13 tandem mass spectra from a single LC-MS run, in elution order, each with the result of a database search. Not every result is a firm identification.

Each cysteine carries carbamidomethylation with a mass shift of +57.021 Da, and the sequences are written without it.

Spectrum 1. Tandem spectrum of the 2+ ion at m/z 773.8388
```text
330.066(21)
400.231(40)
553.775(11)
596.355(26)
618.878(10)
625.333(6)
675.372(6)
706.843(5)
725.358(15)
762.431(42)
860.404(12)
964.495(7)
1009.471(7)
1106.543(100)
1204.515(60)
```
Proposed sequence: SPASPSCPS[+79.9663]PVPQR [0.90]
Mass error: -1.1 ppm | Bond coverage: 4 of 13 | Protein's organism: Homo sapiens | Order not fixed by the main ion series: S1-S4, P5-C7, P8-S9, P10-V11, P12-R14
Assigned peaks: 400.231 [y3 +PQR], 596.355 [y5 +PV], 860.404 [y7 +PS[+79.9663]], 1204.515 [y10 +PSC], 762.431 [y7-H3PO4], 1009.471 [y9-H3PO4], 1106.543 [y10-H3PO4], 553.775 [y10-H3PO4++]

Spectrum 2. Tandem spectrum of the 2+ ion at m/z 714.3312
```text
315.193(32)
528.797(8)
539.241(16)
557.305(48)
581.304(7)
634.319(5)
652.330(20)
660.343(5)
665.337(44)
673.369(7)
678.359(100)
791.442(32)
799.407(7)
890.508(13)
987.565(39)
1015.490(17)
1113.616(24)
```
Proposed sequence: SEGS[+79.9663]PVLPHEPAK [0.99]
Mass error: -1.1 ppm | Bond coverage: 5 of 12 | Protein's organism: Homo sapiens | Order not fixed by the main ion series: S1-S4, H9-K13
Assigned peaks: 581.304 [y5], 678.359 [y6 +P], 791.442 [y7 +L], 890.508 [y8 +V], 987.565 [y9 +P], 660.343 [y6-H2O], 528.797 [y10-H3PO4++], 1113.616 [y11-H3PO4], 557.305 [y11-H3PO4++], 539.241 [b6-H3PO4], 652.330 [b7-H3PO4], 1015.490 [b10-H3PO4], 673.369 [int. PVLPHE]

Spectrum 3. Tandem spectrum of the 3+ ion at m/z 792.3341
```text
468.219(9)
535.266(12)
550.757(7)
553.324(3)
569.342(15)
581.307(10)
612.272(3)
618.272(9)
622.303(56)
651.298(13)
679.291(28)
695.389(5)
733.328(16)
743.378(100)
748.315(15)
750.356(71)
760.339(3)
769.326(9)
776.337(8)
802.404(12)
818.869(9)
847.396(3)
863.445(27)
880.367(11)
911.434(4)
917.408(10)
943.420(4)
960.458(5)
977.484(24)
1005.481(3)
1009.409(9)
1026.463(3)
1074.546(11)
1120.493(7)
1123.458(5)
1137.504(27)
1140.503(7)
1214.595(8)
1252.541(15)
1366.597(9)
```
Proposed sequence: RNS[+79.9663]QISNENDCNLQSCSLR [0.98]
Mass error: +0.6 ppm | Bond coverage: 10 of 18 | Protein's organism: Homo sapiens | Order not fixed by the main ion series: R1-I5, S6-N7, C16-R19
Assigned peaks: 535.266 [y4], 622.303 [y5 +S], 750.356 [y6 +Q], 863.445 [y7 +L], 977.484 [y8 +N], 1137.504 [y9 +C], 1252.541 [y10 +D], 748.315 [y12++ +EN], 679.291 [b5], 880.367 [b7 +SN], 1009.409 [b8 +E], 1123.458 [b9 +N], 733.328 [y6-NH3], 960.458 [y8-NH3], 1120.493 [y9-NH3], 911.434 [b8-H3PO4], 1140.503 [b10-H3PO4], 651.298 [a5]

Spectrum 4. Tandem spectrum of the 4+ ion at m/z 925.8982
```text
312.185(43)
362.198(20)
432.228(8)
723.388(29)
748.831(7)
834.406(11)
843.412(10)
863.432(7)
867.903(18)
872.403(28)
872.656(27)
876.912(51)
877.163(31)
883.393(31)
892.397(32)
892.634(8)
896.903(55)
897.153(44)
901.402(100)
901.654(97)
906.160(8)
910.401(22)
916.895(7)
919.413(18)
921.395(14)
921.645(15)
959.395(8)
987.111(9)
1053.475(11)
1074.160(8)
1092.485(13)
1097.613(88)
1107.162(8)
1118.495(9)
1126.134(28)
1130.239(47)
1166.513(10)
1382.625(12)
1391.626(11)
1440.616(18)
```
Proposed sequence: KSSFNVS[+79.9663]DVARPEAAGSPPEEGGCTEGT[+79.9663]PAKDHR [0.20] or KS[+79.9663]SFNVSDVARPEAAGSPPEEGGCTEGT[+79.9663]PAKDHR [0.10] or KSS[+79.9663]FNVSDVARPEAAGSPPEEGGCTEGT[+79.9663]PAKDHR [0.10] or KSSFNVSDVARPEAAGS[+79.9663]PPEEGGCTEGT[+79.9663]PAKDHR [0.05] or something else [0.55]
Localization is not certain.
Assigned peaks for the leading candidate: 723.388 [y6], 362.198 [y6++], 959.395 [y17++], 919.413 [y26+++], 892.397 [b17++], 1118.495 [b21++], 863.432 [y8-H3PO4], 748.831 [y14-H3PO4++], 910.401 [y17-H3PO4++], 1053.475 [y21-H3PO4++], 432.228 [b4-H2O], 843.412 [b17-H3PO4++], 883.393 [b17-H2O++], 1166.513 [b23-H2O++], 1440.616 [b28-H3PO4++], 901.402 [p-H3PO4++++], 921.395 [p-H2O++++], 921.645 [p-NH3++++], 901.654 [p-H3PO4++++ isotope]

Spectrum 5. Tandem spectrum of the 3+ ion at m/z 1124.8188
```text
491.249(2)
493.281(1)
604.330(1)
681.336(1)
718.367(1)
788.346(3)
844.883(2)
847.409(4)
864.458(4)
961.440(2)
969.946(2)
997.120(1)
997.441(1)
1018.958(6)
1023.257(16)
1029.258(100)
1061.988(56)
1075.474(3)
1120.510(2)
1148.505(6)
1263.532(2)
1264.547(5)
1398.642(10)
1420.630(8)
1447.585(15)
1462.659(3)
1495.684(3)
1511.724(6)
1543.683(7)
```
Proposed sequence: GMPPGLQGQSVSSGSSEIKS[+79.9663]DDEGDENLQDTK [0.85] or something else [0.15]
Mass error: -0.1 ppm | Bond coverage: 7 of 31 | Protein's organism: Homo sapiens | Order not fixed by the main ion series: G1-Q7, G8-D21, E23-D25, Q29-K32
Assigned peaks: 491.249 [y4], 604.330 [y5 +L], 718.367 [y6 +N], 847.409 [y7 +E], 1148.505 [y10 +EGD], 1263.532 [y11 +D], 681.336 [b7], 1447.585 [y13-H3PO4], 788.346 [y14-H3PO4++], 844.883 [y15-H3PO4++], 1543.683 [y30-H3PO4++]

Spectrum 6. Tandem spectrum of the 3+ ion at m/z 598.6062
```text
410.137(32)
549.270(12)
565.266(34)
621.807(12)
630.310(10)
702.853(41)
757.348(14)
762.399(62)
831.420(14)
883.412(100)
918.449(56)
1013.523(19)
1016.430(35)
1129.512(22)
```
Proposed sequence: AAMYDIISS[+79.9663]PSKDSTK [0.85] or something else [0.15]
Mass error: +0.7 ppm | Bond coverage: 4 of 15 | Protein's organism: Homo sapiens | Order not fixed by the main ion series: A1-D5, S8-S9, P10-K16
Assigned peaks: 762.399 [y7], 1016.430 [y9 +SS[+79.9663]], 1129.512 [y10 +I], 565.266 [y10++], 621.807 [y11++ +I], 831.420 [y8-H3PO4], 918.449 [y9-H3PO4], 410.137 [int. MYD]

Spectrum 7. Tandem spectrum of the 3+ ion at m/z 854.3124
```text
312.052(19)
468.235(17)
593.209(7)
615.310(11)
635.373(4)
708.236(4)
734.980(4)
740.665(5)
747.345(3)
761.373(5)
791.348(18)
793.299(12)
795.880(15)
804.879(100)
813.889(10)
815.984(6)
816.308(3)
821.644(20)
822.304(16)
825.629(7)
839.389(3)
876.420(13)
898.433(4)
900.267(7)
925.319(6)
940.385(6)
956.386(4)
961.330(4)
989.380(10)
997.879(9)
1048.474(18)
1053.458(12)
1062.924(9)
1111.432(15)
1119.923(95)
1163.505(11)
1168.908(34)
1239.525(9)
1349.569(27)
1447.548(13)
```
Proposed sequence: SHDEDSERCS[+79.9663]DDGDNFFSFSK [0.60] or SHDEDS[+79.9663]ERCSDDGDNFFSFSK [0.35]
Localization is not certain.
Protein's organism: Homo sapiens
Assigned peaks for the leading candidate: 615.310 [y5], 876.420 [y7 +NF], 1048.474 [y9 +GD], 1163.505 [y10 +D], 989.380 [y16++], 1168.908 [y19++ +DED], 956.386 [b8], 900.267 [b15++], 940.385 [y16-H3PO4++], 997.879 [y17-H3PO4++], 1119.923 [y19-H3PO4++], 593.209 [b10-H3PO4++], 708.236 [b12-H3PO4++], 821.644 [p-H3PO4+++]

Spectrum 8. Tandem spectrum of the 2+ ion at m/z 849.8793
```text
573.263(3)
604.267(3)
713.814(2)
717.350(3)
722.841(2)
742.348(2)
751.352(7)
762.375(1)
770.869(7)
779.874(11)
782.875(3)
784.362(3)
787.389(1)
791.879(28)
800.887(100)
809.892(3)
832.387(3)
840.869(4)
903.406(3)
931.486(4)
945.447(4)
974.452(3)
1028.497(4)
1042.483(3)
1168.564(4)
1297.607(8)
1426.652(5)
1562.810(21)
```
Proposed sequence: NESAESTLHS[+79.9663]QFIR [0.40] or NESAES[+79.9663]TLHSQFIR [0.10] or NESAEST[+79.9663]LHSQFIR [0.10] or something else [0.40]
Localization is not certain.
Assigned peaks for the leading candidate: 1168.564 [y9], 1297.607 [y10 +E], 1426.652 [b13-H3PO4], 800.887 [p-H3PO4++], 840.869 [p-H2O++]

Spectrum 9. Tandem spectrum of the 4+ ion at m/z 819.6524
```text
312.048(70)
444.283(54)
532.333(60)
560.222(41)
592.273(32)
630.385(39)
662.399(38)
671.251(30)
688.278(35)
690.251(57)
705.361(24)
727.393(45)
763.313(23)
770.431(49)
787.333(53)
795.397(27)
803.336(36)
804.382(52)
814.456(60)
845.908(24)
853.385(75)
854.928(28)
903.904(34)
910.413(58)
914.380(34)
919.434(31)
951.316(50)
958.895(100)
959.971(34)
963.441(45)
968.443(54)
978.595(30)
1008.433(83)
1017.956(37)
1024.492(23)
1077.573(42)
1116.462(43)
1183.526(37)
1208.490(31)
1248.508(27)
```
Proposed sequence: KTVSLTPSPTTQVETPDLVDHDNTS[+79.9663]PLFR [0.80] or KTVSLTPSPTTQVETPDLVDHDNT[+79.9663]SPLFR [0.10]
Localization is not certain.
Protein's organism: Homo sapiens
Assigned peaks for the leading candidate: 532.333 [y4], 853.385 [y14++], 903.904 [y15++ +T], 968.443 [y16++ +E], 1017.956 [y17++ +V], 630.385 [b6], 814.456 [b8 +PS], 1183.526 [y10-H3PO4], 592.273 [y10-H3PO4++], 804.382 [y14-H3PO4++], 854.928 [y15-H3PO4++], 919.434 [y16-H3PO4++]

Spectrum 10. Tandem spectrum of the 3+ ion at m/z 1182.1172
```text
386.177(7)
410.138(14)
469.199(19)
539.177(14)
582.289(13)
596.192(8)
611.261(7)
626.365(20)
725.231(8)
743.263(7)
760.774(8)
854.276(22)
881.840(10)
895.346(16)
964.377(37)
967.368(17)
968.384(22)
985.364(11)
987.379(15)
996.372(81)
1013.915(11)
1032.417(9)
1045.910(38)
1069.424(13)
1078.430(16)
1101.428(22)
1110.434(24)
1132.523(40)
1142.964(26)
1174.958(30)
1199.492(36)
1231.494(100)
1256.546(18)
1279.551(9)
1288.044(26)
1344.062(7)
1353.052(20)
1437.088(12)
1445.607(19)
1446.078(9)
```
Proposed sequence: EDNS[+79.9663]EGEEILEEVGGDLEEEDDHHM[+15.9949]EFCR [0.90]
Mass error: +1.6 ppm | Bond coverage: 12 of 28 | Protein's organism: Homo sapiens | Order not fixed by the main ion series: E1-E5, G6-E8, G14-D16, L17-E18, E19-D22, H24-M25, E26-R29
Assigned peaks: 611.261 [y4], 895.346 [y6 +HM[+15.9949]], 1032.417 [y7 +H], 760.774 [y11++], 881.840 [y13++ +LE], 996.372 [y16++ +GGD], 1045.910 [y17++ +V], 1110.434 [y18++ +E], 1174.958 [y19++ +E], 1231.494 [y20++ +L], 1288.044 [y21++ +I], 1445.607 [y24++ +GEE], 964.377 [y16-CH4SO++], 987.379 [y16-H2O++], 1013.915 [y17-CH4SO++], 1078.430 [y18-CH4SO++], 1101.428 [y18-H2O++], 1199.492 [y20-CH4SO++], 1279.551 [y21-NH3++], 1344.062 [y22-NH3++], 1437.088 [y24-NH3++], 985.364 [b9-H3PO4]

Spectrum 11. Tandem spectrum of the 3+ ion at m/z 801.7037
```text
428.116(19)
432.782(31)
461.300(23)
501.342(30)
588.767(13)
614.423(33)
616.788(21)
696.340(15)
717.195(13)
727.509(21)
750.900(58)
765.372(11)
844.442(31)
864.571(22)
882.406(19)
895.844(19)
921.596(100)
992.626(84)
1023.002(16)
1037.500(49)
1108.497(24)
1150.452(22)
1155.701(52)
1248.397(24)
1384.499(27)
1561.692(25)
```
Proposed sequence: YPS[+79.9663]CESVTDEYAGHLIQILK [0.70] or YPSCES[+79.9663]VTDEYAGHLIQILK [0.15] or Y[+79.9663]PSCESVTDEYAGHLIQILK [0.10]
Localization is not certain.
Protein's organism: Homo sapiens
Assigned peaks for the leading candidate: 501.342 [y4], 614.423 [y5 +I], 727.509 [y6 +L], 864.571 [y7 +H], 432.782 [y7++], 921.596 [y8 +G], 461.300 [y8++], 992.626 [y9 +A], 1155.701 [y10 +Y], 750.900 [y13++ +TDE], 428.116 [b3 +YPS[+79.9663]], 717.195 [b5 +CE], 1248.397 [b10], 1023.002 [y18-H3PO4++], 1150.452 [b10-H3PO4]

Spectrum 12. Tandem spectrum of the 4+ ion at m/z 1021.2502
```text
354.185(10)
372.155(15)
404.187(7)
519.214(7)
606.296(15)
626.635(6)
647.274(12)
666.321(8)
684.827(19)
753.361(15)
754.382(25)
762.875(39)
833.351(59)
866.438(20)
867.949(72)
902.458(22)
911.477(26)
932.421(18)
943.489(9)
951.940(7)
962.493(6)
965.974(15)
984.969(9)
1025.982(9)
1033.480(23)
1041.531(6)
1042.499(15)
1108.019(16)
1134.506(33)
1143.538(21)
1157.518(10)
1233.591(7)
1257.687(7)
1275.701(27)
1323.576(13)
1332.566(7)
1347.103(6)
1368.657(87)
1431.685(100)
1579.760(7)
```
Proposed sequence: EEILQPPEPHPVPPILTPS[+79.9663]PPSAFPTVTTVWQDNDR [0.45] or EEILQPPEPHPVPPILT[+79.9663]PSPPSAFPTVTTVWQDNDR [0.40]
Localization is not certain.
Protein's organism: Homo sapiens
Assigned peaks for the leading candidate: 404.187 [y3 +NDR], 519.214 [y4 +D], 647.274 [y5 +Q], 833.351 [y6 +W], 932.421 [y7 +V], 1033.480 [y8 +T], 1134.506 [y9 +T], 1233.591 [y10 +V], 1431.685 [y12 +PT], 965.974 [y17++]

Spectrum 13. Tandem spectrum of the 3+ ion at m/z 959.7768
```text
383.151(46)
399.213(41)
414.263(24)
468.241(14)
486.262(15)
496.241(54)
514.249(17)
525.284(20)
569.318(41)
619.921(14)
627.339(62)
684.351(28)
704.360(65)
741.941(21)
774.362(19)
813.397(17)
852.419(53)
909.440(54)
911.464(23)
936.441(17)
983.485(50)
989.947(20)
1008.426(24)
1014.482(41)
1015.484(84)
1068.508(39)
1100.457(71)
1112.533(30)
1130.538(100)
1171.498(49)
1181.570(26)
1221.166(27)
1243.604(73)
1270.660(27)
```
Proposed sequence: DPTSLLGVLQAEADSTS[+79.9663]EGLEDAVHSR [0.40] or DPTSLLGVLQAEADS[+79.9663]TSEGLEDAVHSR [0.35] or DPTSLLGVLQAEADST[+79.9663]SEGLEDAVHSR [0.15]
Localization is not certain.
Protein's organism: Homo sapiens
Assigned peaks for the leading candidate: 399.213 [y3 +HSR], 569.318 [y5 +AV], 813.397 [y7 +ED], 983.485 [y9 +GL], 1112.533 [y10 +E], 514.249 [b5], 627.339 [b6 +L], 684.351 [b7 +G], 909.440 [y8-NH3], 1181.570 [y11-H3PO4], 383.151 [b4-H2O], 496.241 [b5-H2O]

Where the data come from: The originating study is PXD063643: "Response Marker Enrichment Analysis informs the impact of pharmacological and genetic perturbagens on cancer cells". Species sampled: Homo sapiens. Sample details: strain: P31/FUJ; material: acute myeloid leukaemia cell line cells; health: acute myeloid leukaemia; treatment: cytarabine; dose: 2 µM; time: 24 h; extract: phosphopeptide enrichment (TiO2). Proteins were subjected to digestion with trypsin. Acquisition was done on Q Exactive.